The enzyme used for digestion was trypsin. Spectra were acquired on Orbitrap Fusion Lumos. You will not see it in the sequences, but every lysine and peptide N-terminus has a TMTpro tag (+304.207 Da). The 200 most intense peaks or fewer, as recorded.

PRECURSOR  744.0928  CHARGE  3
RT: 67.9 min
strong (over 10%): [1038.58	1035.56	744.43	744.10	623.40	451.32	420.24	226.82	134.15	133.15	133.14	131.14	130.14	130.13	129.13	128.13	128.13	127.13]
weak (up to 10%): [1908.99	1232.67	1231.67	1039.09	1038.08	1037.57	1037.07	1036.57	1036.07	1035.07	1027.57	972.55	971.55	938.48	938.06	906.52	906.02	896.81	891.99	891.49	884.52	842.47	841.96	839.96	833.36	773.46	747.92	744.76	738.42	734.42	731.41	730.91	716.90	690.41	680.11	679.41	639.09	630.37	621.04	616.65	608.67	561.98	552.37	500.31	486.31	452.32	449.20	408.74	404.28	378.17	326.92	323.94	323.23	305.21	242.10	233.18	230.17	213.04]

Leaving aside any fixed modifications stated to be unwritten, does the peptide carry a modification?
Affirmative: deamidation on N1.

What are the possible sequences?
N[+0.9840]KFPYSNFATK
How sure: confident, 99%

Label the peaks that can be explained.
127.13 is reporter ion; 128.13 is reporter ion; 128.13 is reporter ion; 129.13 is reporter ion; 130.13 is reporter ion; 130.14 is reporter ion; 131.14 is reporter ion; 133.14 is reporter ion; 133.15 is reporter ion; 134.15 is reporter ion; 305.21 is cleaved tag; 420.24 is b1; 451.32 is y1; 452.32 is y1 isotope; 500.31 is b3^2+; 552.37 is y2; 623.40 is y3; 630.37 is b5^2+; 730.91 is b7^2+; 731.41 is b7^2+ isotope; 738.42 is prec-NH3^3+; 744.10 is prec^3+; 839.96 is b9^2+; 884.52 is y5; 906.02 is y10^2+; 906.52 is y10^2+ isotope; 971.55 is y6; 972.55 is y6 isotope; 1231.67 is y8; 1232.67 is y8 isotope

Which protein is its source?
Competence protein ComL (comL, Q6MRG1), residues 58 to 68.

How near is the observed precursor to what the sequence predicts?
The calculated m/z is 744.0945, so the error is -2.2 ppm.

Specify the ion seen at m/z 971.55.
m/z 971.55 is due to y6, that is, the last 6 residues (SNFATK), charge 1+.